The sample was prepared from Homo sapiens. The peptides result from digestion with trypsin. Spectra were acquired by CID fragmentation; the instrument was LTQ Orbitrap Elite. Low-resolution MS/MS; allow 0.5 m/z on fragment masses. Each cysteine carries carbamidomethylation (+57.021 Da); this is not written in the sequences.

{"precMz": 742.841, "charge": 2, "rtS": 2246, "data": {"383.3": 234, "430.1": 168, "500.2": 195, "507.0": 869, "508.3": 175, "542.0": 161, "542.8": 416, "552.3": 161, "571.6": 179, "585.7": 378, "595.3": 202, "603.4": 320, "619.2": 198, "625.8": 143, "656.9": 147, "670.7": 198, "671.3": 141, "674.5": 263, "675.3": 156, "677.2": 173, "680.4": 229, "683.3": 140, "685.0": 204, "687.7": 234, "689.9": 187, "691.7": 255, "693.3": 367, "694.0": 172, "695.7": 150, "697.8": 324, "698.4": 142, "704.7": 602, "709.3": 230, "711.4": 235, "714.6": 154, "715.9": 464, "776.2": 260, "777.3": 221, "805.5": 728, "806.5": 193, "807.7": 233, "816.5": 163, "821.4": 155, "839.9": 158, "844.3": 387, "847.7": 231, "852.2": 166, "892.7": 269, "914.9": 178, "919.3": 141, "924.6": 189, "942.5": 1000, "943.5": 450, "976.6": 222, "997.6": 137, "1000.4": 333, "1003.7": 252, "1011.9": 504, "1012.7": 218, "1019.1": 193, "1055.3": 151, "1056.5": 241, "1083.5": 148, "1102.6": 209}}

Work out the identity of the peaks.
603.4 = y5, 704.7 = y6 +T, 805.5 = y7 +T, 942.5 = y8 +H, 1102.6 = y9 +C, 693.3 = y11++ +PW, 383.3 = b3 +(fo)-APW, 680.4 = b5 +CH, 1083.5 = b9, 806.5 = y7 iso1, 943.5 = y8 iso1

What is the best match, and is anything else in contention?
(fo)-APWCHTTNSQVR
Confidence: 90%